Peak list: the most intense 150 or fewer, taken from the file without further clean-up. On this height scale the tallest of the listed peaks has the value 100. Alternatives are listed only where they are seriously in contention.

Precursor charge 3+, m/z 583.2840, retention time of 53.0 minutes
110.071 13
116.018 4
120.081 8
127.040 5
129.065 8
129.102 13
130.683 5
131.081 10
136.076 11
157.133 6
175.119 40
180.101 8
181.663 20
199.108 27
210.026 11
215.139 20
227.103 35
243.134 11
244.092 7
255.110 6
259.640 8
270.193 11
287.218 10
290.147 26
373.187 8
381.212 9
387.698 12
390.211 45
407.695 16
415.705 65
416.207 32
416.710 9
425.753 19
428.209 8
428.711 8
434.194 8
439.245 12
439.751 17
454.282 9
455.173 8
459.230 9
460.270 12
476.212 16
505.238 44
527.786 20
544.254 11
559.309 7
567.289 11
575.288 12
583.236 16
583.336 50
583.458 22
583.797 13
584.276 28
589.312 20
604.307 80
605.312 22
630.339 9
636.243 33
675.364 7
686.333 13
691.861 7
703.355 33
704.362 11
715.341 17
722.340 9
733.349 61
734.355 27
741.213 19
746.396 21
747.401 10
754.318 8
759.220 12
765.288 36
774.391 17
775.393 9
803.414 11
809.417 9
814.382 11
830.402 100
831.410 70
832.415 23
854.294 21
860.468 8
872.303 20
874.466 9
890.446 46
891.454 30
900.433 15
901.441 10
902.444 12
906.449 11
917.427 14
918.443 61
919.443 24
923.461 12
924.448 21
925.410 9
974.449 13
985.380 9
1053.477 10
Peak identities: internal AG at 129.065 | y1 at 175.119 | internal PE-CO at 199.108 | internal PE at 227.103 | internal EN at 244.092 | b2 at 270.193 | y3-NH3 at 373.187 | b6^2+ at 387.698 | y3 at 390.211 | b7-NH3^2+ at 407.695 | y7^2+ at 415.705 | y7^2+ isotope at 416.207 | y7^2+ 2nd isotope at 416.710 | b3 at 460.270 | y4 at 505.238 | b4 at 589.312 | y5 at 604.307 | y5 isotope at 605.312 | b5-NH3 at 686.333 | b5 at 703.355 | b5 isotope at 704.362 | y6-H2O at 715.341 | y6 at 733.349 | y6 isotope at 734.355 | a6 at 746.396 | a6 isotope at 747.401 | b6 at 774.391 | b6 isotope at 775.393 | b7-NH3 at 814.382 | y7 at 830.402 | y7 isotope at 831.410 | y7 2nd isotope at 832.415 | a8 at 890.446 | a8 isotope at 891.454 | b8-H2O at 900.433 | b8-H2O isotope at 901.441 | y8 at 917.427 | b8 at 918.443 | b8 isotope at 919.443 | y9 at 974.449
Candidate: RLW(kyn)ENAGSPEVDTNR
Probability correct: 90%
Formula: C72H114N24O27 | Monoisotopic mass: 1746.8285 Da | Precursor mass error: +0.9 ppm | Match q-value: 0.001 | Protein's organism: Mycobacterium tuberculosis | Measured neutral mass: 1746.830 Da | Order not fixed by the main ion series: R1-L2, T13-N14

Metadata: The origin of the sample is Mycobacterium tuberculosis H37Rv. Protease for the digest: trypsin. Source instrument: Orbitrap Eclipse.